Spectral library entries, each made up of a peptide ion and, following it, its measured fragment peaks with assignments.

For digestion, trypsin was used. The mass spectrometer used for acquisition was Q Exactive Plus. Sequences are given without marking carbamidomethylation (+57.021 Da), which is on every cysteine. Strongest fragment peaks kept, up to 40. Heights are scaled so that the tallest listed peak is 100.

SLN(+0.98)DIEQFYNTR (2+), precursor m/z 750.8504
110.071/5.0  120.081/6.0 [immonium F]  129.102/9.6  130.086/4.2  136.076/26.1 [immonium Y]
143.118/8.2  171.112/6.7  173.128/100.0 [a2]  175.119/8.4 [y1]  201.123/32.6 [b2]
203.066/5.2 [int. N(+0.98)D-CO]  215.138/5.2 [int. IE-CO]  231.060/11.1 [int. N(+0.98)D]  243.133/6.2 [int. IE]  249.158/8.5
276.166/21.2 [y2]  298.139/4.8 [b3-H2O]  316.150/6.3 [b3]  344.144/10.2 [int. LN(+0.98)D]  390.208/14.1 [y3]
413.163/10.0 [b4-H2O]  430.192/4.5  431.178/8.1 [b4]  473.187/5.2 [int. N(+0.98)DIE]  498.258/3.6
543.324/4.5  553.272/22.2 [y4]  700.339/30.3 [y5]  707.328/5.1 [y11²⁺]  811.368/4.8 [y6-NH3]
828.398/35.4 [y6]  855.454/6.2  902.510/15.4  905.978/5.4  939.423/6.2 [y7-H2O]
940.414/6.9 [y7-NH3]  957.441/49.7 [y7]  1070.528/22.4 [y8]  1185.544/7.8 [y9]  1300.579/49.0 [y10]
P(correct): 0.99